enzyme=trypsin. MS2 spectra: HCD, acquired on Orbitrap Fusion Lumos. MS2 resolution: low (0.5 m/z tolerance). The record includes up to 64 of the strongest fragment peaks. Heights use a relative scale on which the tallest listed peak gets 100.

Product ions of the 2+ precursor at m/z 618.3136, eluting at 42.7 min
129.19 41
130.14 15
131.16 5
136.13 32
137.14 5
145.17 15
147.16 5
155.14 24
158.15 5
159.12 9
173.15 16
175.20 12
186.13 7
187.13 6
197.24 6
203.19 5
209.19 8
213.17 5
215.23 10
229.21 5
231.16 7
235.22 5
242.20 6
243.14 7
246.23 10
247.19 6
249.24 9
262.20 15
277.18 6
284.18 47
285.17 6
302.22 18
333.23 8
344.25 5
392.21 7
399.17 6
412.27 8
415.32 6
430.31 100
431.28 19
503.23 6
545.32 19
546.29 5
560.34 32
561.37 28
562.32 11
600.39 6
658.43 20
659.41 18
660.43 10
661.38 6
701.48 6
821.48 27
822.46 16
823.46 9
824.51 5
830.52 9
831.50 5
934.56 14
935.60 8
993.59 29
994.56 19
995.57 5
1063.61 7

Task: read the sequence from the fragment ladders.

The 2+ precursor ion, m/z 618.3136, has neutral mass 1234.613 Da.

y series, C-terminal end first, starting from the mass of water plus a proton (19.018):
y1 147.16: +128.14 = K/Q
y2 262.20: +115.04 = D
y3 333.23: +71.03 = A
y4 430.31: +97.08 = P
y5 545.32: +115.01 = D
y6 658.43: +113.11 = L/I
y7 821.48: +163.05 = Y
y8 934.56: +113.08 = L/I
y9 1063.61: +129.05 = E
The last y ion falls 172.01 short of MH+, which corresponds to a gap that may be A + T, or D + G (this step gives no order)

The b-ion series, read from the N-terminus, with a start of 1.007 (one proton):
b2 173.15: +172.14 = a gap that may be A + T, or D + G (this step gives no order)
b3 302.22: +129.07 = E
b4 415.32: +113.10 = L/I

Reading, N- to C-terminus: {172.14}ELYLDPAD(K/Q) (unresolved stretches are given as masses). Each L may be isoleucine.

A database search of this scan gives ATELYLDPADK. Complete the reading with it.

172.14 Da is AT, whose residues add up to 172.085.
Total: 1234.608 Da calculated, 1234.613 Da from the precursor.

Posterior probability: 99%
Fragment annotation:
y1-H2O	129.19
imm Y	136.13
a2	145.17
y1	147.16
b2-H2O	155.14
b2	173.15
y2	262.20
b3-H2O	284.18
b3	302.22
y3	333.23
y4-H2O	412.27
b4	415.32
y4	430.31
y4 iso1	431.28
y5	545.32
y5 iso1	546.29
b5-H2O	560.34
y6	658.43
y7	821.48
y7 iso1	822.46
y8	934.56
y8 iso1	935.60
y9	1063.61